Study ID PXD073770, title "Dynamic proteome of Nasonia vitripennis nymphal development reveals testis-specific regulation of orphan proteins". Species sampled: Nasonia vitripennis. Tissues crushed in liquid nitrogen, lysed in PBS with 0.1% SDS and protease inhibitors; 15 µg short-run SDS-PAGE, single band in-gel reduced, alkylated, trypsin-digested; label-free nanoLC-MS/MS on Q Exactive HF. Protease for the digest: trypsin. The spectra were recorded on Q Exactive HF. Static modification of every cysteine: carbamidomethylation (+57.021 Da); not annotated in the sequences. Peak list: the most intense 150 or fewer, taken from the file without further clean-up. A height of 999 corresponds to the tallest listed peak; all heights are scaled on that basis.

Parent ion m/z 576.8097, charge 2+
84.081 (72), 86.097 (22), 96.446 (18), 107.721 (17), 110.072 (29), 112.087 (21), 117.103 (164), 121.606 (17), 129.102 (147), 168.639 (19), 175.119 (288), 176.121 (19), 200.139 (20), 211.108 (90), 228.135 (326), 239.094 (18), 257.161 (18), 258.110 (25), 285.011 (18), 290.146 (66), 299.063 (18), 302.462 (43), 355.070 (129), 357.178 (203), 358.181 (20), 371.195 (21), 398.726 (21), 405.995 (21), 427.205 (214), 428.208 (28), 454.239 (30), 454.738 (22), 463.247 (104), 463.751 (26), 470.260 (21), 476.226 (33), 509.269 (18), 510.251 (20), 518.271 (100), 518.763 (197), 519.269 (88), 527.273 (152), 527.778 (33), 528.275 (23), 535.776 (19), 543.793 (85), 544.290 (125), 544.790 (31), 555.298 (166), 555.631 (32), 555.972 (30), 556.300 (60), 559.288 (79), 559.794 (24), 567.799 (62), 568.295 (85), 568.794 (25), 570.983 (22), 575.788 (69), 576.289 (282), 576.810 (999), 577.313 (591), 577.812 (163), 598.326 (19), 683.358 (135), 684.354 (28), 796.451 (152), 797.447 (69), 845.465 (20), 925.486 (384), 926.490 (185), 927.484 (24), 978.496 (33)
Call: VQELQKHDR, high
Mods: none
Chemical formula: C48H81N17O16
Monoisotopic mass: 1151.6047 Da
Mass error: +0.1 ppm
Bond coverage: 8 of 8
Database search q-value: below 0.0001
Organism: Nasonia vitripennis
Precursor neutral mass: 1151.605 Da
Order not shown by the fragments: none
Labelled peaks: 84.081 = imm K-NH3 | 86.097 = imm L/I | 110.072 = imm H | 112.087 = imm R-NH3 | 175.119 = y1 | 176.121 = y1 iso1 | 200.139 = a2 | 211.108 = b2-NH3 | 228.135 = b2 | 257.161 = int(QK) | 258.110 = int(QE) | 290.146 = y2 | 357.178 = b3 | 358.181 = b3 iso1 | 371.195 = int(QEL) | 398.726 = y6^2+ | 427.205 = y3 | 428.208 = y3 iso1 | 454.239 = y7-H2O^2+ | 454.738 = y7-H2O^2+ iso1 | 463.247 = y7^2+ | 463.751 = y7^2+ iso1 | 470.260 = b4 | 518.271 = y8-H2O^2+ | 518.763 = y8-NH3^2+ | 519.269 = y8-NH3^2+ iso1 | 527.273 = y8^2+ | 527.778 = y8^2+ iso1 | 528.275 = y8^2+ iso2 | 555.298 = y4 | 556.300 = y4 iso1 | 567.799 = prec-H2O^2+ | 568.295 = prec-NH3^2+ | 568.794 = prec-NH3^2+ iso1 | 576.810 = prec^2+ | 577.313 = prec^2+ iso1 | 577.812 = prec^2+ iso2 | 598.326 = b5 | 683.358 = y5 | 845.465 = b7-H2O | 925.486 = y7 | 926.490 = y7 iso1 | 978.496 = b8